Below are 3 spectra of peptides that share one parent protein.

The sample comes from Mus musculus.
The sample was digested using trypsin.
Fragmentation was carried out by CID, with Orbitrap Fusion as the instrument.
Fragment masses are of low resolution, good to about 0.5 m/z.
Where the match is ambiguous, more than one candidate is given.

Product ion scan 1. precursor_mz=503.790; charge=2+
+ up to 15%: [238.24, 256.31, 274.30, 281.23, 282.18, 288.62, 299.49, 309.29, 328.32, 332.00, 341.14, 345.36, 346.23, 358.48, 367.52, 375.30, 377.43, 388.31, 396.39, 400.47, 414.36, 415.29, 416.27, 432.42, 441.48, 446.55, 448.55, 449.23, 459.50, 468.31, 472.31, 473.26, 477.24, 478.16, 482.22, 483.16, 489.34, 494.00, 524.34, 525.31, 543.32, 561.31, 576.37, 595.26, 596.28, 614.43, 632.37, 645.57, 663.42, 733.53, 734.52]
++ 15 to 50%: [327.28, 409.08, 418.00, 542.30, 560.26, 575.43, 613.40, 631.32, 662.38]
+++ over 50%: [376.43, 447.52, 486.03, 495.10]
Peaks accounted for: y1 +K[TMT6plex] 376.43; y2 +A 447.52; y3 +Q 575.43; y4 +S 662.38; y5 +A 733.53; y6++ +T 418.00; b4 345.36; b5 +S 432.42; b6 +Q 560.26; b7 +A 631.32; b3-H2O 256.31; b4-H2O 327.28; b5-H2O 414.36; b6-H2O 542.30; b7-H2O 613.40; precursor-H2O++ 495.10; y1 isotope 377.43; b5-H2O isotope 415.29; y2 isotope 448.55; b6 isotope 561.31; y3 isotope 576.37; b7 isotope 632.37; y4 isotope 663.42; y5 isotope 734.52
Suggested sequence: ATTASQAK[TMT6plex] - confident, 99%

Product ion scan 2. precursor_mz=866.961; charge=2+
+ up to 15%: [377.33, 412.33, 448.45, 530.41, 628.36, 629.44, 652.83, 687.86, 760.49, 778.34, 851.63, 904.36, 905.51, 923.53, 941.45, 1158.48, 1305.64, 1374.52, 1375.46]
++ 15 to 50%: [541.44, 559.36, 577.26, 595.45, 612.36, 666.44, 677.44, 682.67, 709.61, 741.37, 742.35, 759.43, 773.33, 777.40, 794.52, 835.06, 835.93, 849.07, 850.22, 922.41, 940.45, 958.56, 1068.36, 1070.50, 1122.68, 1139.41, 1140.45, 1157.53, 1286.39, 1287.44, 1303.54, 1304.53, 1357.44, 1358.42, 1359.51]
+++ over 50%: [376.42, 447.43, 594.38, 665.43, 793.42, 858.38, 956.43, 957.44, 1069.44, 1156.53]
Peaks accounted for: y1 +K[TMT6plex] 376.42; y2 +A 447.43; y3 +M[Oxidation] 594.38; y4 +A 665.43; y5 +Q 793.42; y6 +Y 956.43; y7 +L 1069.44; y8 +S 1156.53; y9 +F 1303.54; y10 +A 1374.52; y10++ 687.86; b6 577.26; b8 +SL 777.40; b9 +Y 940.45; b10 +Q 1068.36; b11 +A 1139.41; b12 +M[Oxidation] 1286.39; b13 +A 1357.44; b5-H2O 412.33; b6-H2O 559.36; b8-H2O 759.43; b9-H2O 922.41; precursor-H2O++ 858.38; y1 isotope 377.33; y2 isotope 448.45; y3 isotope 595.45; y4 isotope 666.44; b8-H2O isotope 760.49; b8 isotope 778.34; y5 isotope 794.52; b9-H2O isotope 923.53; b9 isotope 941.45; y6 isotope 957.44; y7 isotope 1070.50; b11 isotope 1140.45; y8 isotope 1157.53; y10 isotope 1375.46
Suggested sequence: STGLAFSLYQAM[Oxidation]AK[TMT6plex] - confident, 99%

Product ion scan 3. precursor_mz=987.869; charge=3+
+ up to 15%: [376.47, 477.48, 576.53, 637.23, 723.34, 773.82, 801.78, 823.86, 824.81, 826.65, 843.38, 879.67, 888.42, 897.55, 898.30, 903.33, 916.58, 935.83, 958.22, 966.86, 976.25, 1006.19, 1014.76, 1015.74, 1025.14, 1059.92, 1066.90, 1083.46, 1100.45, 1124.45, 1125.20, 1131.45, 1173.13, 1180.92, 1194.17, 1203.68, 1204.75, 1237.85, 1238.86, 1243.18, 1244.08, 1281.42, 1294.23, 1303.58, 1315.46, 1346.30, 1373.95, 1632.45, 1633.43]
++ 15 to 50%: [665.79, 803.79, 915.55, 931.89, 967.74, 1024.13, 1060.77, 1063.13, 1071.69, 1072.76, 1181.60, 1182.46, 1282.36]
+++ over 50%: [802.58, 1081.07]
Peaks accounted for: y1 +K[TMT6plex] 376.47; y2 +T 477.48; y3 +V 576.53; y5 +PE 802.58; y6 +L 915.55; y8++ +GK[TMT6plex] 665.79; y9++ +D 723.34; y10++ +T 773.82; y11++ +T 823.86; y12++ +Q 888.42; y13++ +S 931.89; y14++ +A 966.86; y15++ +W 1059.92; y17++ +NE 1181.60; b8 843.38; b10 +WA 1100.45; b12 +SQ 1315.46; b17++ 1024.13; b21++ 1243.18; b10-NH3 1083.46; b18-H2O++ 1071.69; y6 isotope 916.58
Suggested sequence: SALQSINEWASQTTDGK[TMT6plex]LPEVTK[TMT6plex] - confident, 99%

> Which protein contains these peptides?
Serpin H1 (Serpinh1, P19324).

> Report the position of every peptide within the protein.
STGLAFSLYQAMAK (46-59), ATTASQAK (86-93), SALQSINEWASQTTDGKLPEVTK (167-189).

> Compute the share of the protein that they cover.
45/417 residues (11%).